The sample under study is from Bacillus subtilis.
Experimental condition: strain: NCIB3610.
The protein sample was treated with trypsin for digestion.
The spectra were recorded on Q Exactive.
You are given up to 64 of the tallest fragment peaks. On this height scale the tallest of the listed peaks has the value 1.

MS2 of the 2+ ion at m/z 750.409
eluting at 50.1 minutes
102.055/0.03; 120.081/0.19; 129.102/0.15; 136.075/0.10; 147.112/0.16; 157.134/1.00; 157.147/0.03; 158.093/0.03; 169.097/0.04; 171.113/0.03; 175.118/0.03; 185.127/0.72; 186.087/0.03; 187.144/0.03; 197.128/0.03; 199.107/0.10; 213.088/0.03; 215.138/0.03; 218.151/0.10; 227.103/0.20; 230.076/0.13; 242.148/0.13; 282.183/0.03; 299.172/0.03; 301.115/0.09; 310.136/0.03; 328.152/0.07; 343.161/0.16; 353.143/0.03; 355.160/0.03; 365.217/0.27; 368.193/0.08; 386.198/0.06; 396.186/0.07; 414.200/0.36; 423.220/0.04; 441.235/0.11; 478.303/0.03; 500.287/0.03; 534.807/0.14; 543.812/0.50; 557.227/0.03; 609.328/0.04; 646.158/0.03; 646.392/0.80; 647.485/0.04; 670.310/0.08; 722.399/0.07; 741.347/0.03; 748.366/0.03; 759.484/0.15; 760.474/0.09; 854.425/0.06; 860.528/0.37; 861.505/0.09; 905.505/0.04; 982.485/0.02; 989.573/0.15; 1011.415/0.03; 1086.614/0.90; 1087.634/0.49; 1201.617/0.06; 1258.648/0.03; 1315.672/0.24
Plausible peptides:
1. ALGGDPETLPAIFAK - 0.99
Elemental formula: C69H110N16O21 | Intensity explained: 82% | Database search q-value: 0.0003 | Protein: Uncharacterized protein YxjH (yxjH, P42319) | Position in protein: 216-230 | Organism: Bacillus subtilis | Measured neutral mass: 1498.803 Da
Assigned peaks: {"102.055": "immonium E", "120.081": "immonium F", "129.102": "y1-H2O", "147.112": "y1", "157.134": "a2", "169.097": "int. PA", "171.113": "int. LG", "185.127": "b2", "187.144": "int. TL-CO", "197.128": "int. TL-H2O", "199.107": "int. PE-CO", "213.088": "int. DP", "215.138": "int. TL", "218.151": "y2", "227.103": "int. PE", "230.076": "int. GGD", "242.148": "b3", "282.183": "int. LPA", "299.172": "b4", "328.152": "int. PET", "343.161": "int. LGGD", "365.217": "y3", "396.186": "b5-H2O", "414.200": "b5", "441.235": "int. PETL", "478.303": "y4", "500.287": "int. PAIFA", "534.807": "y10-H2O^2", "543.812": "y10^2", "609.328": "int. PETLPA", "646.392": "y6", "741.347": "b8", "759.484": "y7", "854.425": "b9", "860.528": "y8", "989.573": "y9", "1086.614": "y10", "1258.648": "y12", "1315.672": "y13"}